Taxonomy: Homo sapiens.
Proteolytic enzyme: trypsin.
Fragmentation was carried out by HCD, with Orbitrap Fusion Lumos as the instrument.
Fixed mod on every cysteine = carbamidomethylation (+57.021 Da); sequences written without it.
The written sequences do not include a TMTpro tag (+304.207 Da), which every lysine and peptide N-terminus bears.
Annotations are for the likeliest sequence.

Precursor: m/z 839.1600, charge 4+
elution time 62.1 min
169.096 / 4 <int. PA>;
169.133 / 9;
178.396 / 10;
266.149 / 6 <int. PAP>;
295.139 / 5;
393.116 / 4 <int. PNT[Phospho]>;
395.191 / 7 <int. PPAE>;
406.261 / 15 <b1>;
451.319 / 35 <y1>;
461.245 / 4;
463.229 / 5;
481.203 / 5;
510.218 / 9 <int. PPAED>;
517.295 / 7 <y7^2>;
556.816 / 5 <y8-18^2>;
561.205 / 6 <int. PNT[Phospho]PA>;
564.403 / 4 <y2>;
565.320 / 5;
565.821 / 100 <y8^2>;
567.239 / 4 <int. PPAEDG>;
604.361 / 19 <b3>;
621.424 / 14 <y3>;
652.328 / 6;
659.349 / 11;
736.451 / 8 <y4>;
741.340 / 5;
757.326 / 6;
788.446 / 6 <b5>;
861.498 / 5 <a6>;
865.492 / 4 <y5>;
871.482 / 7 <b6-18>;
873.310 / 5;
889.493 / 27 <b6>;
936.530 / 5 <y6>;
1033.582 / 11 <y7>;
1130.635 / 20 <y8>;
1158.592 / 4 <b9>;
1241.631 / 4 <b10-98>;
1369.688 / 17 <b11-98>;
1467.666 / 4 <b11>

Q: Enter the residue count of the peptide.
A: It has 26 residues.

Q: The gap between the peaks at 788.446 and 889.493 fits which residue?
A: The difference is 101.047, which corresponds to threonine (T), residue mass 101.048.

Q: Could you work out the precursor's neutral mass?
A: (m/z − 1.00728) × 4 = 3352.611 Da.

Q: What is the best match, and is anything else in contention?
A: TPTPSTPGDT[Phospho]QPNT[Phospho]PAPVPPAEDGIK 98%

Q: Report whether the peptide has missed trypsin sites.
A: Zero missed sites.

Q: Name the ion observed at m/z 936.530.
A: Peak at m/z 936.530, assigned y6: the last 6 residues (AEDGIK), charge 1+.

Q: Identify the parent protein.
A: Chromodomain-helicase-DNA-binding protein 4 (CHD4, Q14839), residues 1540 to 1565.